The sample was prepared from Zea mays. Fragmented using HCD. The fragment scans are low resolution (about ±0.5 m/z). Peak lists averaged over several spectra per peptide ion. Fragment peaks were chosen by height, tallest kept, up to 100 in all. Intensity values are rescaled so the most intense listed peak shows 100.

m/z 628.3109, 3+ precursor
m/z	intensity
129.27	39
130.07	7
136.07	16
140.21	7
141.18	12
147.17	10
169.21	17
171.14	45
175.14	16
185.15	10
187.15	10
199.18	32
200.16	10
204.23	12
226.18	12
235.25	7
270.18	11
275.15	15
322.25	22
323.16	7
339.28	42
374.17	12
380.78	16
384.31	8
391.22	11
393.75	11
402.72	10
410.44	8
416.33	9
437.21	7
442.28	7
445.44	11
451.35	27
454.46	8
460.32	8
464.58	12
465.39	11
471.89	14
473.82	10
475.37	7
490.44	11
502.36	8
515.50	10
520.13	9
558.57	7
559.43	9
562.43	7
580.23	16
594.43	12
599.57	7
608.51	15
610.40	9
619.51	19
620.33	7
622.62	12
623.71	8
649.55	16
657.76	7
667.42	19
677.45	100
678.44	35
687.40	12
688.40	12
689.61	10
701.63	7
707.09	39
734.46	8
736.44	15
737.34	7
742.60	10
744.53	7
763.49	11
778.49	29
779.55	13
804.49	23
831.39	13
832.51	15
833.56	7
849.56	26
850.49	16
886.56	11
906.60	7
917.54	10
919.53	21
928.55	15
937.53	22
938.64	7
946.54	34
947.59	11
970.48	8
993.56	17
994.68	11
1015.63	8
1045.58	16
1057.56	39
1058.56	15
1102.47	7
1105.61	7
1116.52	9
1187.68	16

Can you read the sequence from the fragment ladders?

The precursor ion at m/z 628.3109 carries charge 3+, so its neutral mass is 1881.911 Da.

Stepping through the y ions from the C-terminus, beginning from water plus a proton (19.018):
y1 175.14: +156.12 = R
y2 322.25: +147.11 = F
y3 451.35: +129.10 = E
y4 580.23: +128.88 = E
y5 677.45: +97.22 = P
y6 778.49: +101.04 = T
y7 849.56: +71.07 = A
y8 946.54: +96.98 = P
From the end of the y ladder to the whole peptide (MH+): 936.38 = a stretch that the mass alone does not identify

b ions: N-terminus first, starting mass one proton (1.007):
b? 391.22: +390.21 = a stretch that the mass alone does not identify
b? 490.44: +99.22 = V
b? 619.51: +129.07 = E
b? 763.49: +143.98 = a mass that would fit G + S
b? 937.53: +174.04 = a mass that would fit A + C, or S + S
b? 1105.61: +168.08 = a mass that would fit A + P

Partial sequence: [390.21]VE[143.98][174.04]PATPEEFR.

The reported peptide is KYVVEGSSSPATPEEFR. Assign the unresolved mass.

The gap of 390.21 is KYV, calculated 390.227.
The gap of 143.98 is GS, calculated 144.053.
The gap of 174.04 is SS, calculated 174.064.
The peptide's calculated mass is 1881.911 Da.

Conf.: 0.99
Assigned peaks:
- 136.07: immonium Y
- 175.14: y_1
- 226.18: y_3^2+
- 322.25: y_2
- 391.22: b_3
- 451.35: y_3
- 460.32: b_9-18^2+
- 473.82: y_8^2+
- 490.44: b_4
- 562.43: y_4-18
- 580.23: y_4
- 619.51: b_5
- 620.33: b_5 isotope
- 622.62: precursor-18^3+
- 677.45: y_5
- 678.44: y_5 isotope
- 763.49: b_7
- 778.49: y_6
- 779.55: y_6 isotope
- 832.51: y_7-17 or b_8-18
- 849.56: y_7
- 919.53: b_9-18
- 937.53: b_9
- 938.64: b_9 isotope
- 946.54: y_8
- 947.59: y_8 isotope
- 1015.63: y_9-18
- 1105.61: b_11